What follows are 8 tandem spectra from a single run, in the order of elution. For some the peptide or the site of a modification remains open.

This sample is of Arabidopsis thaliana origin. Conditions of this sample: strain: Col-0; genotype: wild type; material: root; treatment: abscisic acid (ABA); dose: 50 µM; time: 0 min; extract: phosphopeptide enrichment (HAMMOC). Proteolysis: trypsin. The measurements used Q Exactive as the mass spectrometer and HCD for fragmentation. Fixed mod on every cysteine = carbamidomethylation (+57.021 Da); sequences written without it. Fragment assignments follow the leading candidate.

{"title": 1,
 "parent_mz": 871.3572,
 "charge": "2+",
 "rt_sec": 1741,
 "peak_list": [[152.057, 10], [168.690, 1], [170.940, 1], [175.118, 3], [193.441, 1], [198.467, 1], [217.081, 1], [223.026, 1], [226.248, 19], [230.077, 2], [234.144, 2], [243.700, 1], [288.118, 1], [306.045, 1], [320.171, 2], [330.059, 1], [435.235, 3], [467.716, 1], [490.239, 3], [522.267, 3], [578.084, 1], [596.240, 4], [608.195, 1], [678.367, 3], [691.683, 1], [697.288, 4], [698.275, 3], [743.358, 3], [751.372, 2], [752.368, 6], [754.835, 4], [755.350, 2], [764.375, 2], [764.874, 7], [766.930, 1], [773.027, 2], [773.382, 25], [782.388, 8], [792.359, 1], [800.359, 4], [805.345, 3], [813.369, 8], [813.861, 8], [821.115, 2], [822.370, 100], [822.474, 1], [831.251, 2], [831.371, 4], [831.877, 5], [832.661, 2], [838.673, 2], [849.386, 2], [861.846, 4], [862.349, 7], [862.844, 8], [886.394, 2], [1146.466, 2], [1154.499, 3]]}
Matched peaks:
175.118 → y1
435.235 → y3
522.267 → y4
678.367 → y5
1154.499 → y9
320.171 → b2
490.239 → b4-H3PO4
822.370 → parent-H3PO4++
862.349 → parent-H2O++
862.844 → parent-NH3++
Top candidate: YRTS[Phospho]PS[Phospho]PDRSPYR
Confidence: 0.50
Other contenders: YRT[Phospho]SPS[Phospho]PDRSPYR (0.10)

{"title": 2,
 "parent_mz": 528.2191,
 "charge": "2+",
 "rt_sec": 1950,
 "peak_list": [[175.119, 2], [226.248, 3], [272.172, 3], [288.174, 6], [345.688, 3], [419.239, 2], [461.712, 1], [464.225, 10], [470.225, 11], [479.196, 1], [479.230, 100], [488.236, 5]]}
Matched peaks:
175.119 → y1
272.172 → y2
419.239 → y3
288.174 → y4++
345.688 → y5++
479.230 → parent-H3PO4++
Top candidate: [Gln->pyro-Glu]-QSS[Phospho]DRFPR
Confidence: 0.55
Other contenders: [Gln->pyro-Glu]-QS[Phospho]SDRFPR (0.35)

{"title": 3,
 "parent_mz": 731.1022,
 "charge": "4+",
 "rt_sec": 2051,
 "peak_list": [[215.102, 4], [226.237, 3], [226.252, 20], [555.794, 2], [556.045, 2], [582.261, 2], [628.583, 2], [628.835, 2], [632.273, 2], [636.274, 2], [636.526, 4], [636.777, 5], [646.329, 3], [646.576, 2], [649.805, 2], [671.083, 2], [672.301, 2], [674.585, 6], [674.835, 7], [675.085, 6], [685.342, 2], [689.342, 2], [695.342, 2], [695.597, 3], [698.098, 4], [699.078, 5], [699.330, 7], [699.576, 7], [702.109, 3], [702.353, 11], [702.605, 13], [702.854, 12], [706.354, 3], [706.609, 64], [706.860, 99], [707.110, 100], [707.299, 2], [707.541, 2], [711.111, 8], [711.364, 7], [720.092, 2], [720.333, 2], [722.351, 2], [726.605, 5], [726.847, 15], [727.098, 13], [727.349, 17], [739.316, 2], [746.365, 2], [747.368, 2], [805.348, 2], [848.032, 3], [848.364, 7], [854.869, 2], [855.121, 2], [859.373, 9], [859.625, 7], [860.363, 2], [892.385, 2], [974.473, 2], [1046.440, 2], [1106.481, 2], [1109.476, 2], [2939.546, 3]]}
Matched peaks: no assignments
Top candidate: no confident match

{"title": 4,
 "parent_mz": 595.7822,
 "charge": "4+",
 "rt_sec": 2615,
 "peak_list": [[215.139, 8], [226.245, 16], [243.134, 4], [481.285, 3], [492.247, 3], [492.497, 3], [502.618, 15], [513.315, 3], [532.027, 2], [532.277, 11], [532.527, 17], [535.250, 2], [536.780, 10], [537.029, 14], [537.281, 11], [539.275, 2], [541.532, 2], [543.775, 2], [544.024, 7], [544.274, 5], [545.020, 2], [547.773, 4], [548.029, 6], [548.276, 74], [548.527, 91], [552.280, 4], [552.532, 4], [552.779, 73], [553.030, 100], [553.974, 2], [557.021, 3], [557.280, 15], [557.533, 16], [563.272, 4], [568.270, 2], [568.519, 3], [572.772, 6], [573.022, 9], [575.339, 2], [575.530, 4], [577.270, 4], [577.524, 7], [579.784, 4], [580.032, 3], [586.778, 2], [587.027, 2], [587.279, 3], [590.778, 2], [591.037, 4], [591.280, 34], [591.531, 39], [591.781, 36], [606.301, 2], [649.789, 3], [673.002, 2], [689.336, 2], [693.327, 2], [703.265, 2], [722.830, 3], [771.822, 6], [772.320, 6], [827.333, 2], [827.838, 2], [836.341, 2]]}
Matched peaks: no assignments
Top candidate: no confident match

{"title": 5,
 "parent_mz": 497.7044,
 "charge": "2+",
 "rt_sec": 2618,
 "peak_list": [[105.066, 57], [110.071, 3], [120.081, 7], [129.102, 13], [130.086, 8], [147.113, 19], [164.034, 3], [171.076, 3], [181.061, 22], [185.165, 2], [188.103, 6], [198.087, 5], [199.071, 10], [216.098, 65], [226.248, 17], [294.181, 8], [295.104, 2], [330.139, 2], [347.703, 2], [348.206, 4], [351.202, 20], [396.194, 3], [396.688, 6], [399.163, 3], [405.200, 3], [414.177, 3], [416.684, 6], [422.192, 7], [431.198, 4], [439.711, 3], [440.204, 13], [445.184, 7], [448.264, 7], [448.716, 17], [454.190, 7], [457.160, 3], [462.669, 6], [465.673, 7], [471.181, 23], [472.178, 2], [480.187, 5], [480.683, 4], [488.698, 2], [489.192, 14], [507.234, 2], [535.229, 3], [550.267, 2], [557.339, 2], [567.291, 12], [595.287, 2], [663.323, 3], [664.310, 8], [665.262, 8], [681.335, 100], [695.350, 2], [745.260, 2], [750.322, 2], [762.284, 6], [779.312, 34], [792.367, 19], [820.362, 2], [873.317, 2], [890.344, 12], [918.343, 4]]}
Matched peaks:
147.113 → y1
294.181 → y2
351.202 → y3
779.312 → y6
454.190 → y7++
216.098 → b2
330.139 → b3
129.102 → y1-H2O
130.086 → y1-NH3
567.291 → y5-H3PO4
681.335 → y6-H3PO4
762.284 → y6-NH3
890.344 → y7-NH3
405.200 → y7-H3PO4++
445.184 → y7-H2O++
198.087 → b2-H2O
199.071 → b2-NH3
399.163 → b4-H3PO4
750.322 → b7-H3PO4
188.103 → a2
448.716 → parent-H3PO4++
488.698 → parent-H2O++
489.192 → parent-NH3++
120.081 → Imm-F
Top candidate: SQNS[Phospho]FGFK
Confidence: 0.98
Elemental formula: C41H60N11O16P
Mass error: -1.5 ppm
Cleavages seen: 6 of 7
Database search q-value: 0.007
Order taken from the database: S4-F5

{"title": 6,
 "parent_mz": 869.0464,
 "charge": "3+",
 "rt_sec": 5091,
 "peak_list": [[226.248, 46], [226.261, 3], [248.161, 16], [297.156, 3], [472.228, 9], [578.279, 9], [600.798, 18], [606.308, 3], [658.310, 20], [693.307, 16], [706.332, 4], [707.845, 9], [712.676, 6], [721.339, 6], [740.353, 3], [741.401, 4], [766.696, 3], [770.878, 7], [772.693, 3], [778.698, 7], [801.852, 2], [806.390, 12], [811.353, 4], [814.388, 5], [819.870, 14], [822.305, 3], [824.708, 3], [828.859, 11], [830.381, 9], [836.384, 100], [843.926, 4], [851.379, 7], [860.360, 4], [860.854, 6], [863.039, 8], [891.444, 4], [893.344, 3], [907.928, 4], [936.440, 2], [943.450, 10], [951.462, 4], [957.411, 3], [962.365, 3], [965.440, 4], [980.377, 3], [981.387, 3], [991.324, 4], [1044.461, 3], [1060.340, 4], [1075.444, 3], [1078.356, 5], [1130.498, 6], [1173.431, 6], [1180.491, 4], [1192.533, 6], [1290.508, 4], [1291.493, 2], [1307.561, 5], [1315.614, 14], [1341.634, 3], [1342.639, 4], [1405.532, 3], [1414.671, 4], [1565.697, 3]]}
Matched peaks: no assignments
Top candidate: no confident match

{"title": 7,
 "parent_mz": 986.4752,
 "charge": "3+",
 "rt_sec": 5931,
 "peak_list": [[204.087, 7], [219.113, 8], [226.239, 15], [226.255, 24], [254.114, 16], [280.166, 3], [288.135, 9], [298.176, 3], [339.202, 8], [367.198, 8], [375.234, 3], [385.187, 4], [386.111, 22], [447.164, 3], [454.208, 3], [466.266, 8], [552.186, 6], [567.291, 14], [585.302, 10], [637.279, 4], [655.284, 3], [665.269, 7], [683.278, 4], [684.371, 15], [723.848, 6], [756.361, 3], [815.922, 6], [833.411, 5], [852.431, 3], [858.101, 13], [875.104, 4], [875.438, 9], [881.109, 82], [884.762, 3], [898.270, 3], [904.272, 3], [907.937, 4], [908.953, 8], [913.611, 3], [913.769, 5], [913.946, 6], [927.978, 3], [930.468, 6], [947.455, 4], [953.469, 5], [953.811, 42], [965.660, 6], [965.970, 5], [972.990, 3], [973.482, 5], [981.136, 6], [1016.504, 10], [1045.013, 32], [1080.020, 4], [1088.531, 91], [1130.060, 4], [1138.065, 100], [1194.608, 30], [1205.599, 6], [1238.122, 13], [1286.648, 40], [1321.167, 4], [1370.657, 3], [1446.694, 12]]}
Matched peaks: no assignments
Top candidate: none found

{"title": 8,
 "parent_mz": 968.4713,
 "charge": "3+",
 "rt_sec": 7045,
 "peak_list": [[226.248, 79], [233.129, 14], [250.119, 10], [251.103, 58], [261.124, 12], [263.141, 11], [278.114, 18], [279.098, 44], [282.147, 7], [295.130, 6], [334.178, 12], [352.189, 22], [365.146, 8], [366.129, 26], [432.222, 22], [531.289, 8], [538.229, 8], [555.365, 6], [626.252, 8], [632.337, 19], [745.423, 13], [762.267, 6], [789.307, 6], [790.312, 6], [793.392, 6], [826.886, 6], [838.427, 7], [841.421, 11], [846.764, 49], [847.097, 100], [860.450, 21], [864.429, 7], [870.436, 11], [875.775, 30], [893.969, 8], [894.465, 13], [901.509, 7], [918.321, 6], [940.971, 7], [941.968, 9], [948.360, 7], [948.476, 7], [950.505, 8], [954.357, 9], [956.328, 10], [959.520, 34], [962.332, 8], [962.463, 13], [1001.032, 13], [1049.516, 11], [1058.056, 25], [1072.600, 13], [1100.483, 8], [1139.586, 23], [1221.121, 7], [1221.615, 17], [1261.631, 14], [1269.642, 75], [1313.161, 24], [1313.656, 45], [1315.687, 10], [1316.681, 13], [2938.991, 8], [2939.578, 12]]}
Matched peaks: no assignments
Top candidate: no reliable match